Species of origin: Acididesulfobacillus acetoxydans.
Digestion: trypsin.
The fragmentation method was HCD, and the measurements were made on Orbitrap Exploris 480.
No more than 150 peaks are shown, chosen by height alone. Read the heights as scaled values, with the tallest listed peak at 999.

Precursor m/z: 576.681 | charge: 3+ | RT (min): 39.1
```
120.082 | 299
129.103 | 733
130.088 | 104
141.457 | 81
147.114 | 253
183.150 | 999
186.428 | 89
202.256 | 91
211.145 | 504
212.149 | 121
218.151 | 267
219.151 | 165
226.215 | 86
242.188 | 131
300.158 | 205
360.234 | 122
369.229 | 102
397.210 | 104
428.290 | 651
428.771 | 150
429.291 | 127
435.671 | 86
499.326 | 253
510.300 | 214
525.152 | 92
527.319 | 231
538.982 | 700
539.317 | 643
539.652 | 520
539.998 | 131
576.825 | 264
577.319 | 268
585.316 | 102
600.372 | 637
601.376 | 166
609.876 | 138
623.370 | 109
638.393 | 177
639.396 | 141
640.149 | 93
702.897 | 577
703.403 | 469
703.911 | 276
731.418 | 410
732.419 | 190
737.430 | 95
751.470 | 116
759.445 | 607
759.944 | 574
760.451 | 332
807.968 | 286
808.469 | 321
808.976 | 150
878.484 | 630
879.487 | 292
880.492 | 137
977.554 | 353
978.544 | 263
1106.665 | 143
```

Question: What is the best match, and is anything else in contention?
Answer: LPLGELKVFMTAPLAK (high)

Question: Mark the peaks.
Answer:
imm F 120.082
y1-18 129.103
y1-17 130.088
y1 147.114
a2 183.150
b2 211.145
b2 iso1 212.149
y2 218.151
internal-LK 242.188
internal-LGE 300.158
internal-PLGE 397.210
y4 428.290
y4 iso1 429.291
y5 499.326
b5 510.300
y15^3 538.982
y15^3 iso1 539.317
y15^3 iso2 539.652
y6 600.372
y6 iso1 601.376
y11^2 609.876
b6 623.370
internal-PLGELK 638.393
internal-PLGELK iso1 639.396
y13^2 702.897
y13^2 iso1 703.403
y13^2 iso2 703.911
y7 731.418
y7 iso1 732.419
b7 751.470
y14^2 759.445
y14^2 iso1 759.944
y14^2 iso2 760.451
y15^2 807.968
y15^2 iso1 808.469
y15^2 iso2 808.976
y8 878.484
y8 iso1 879.487
y8 iso2 880.492
y9 977.554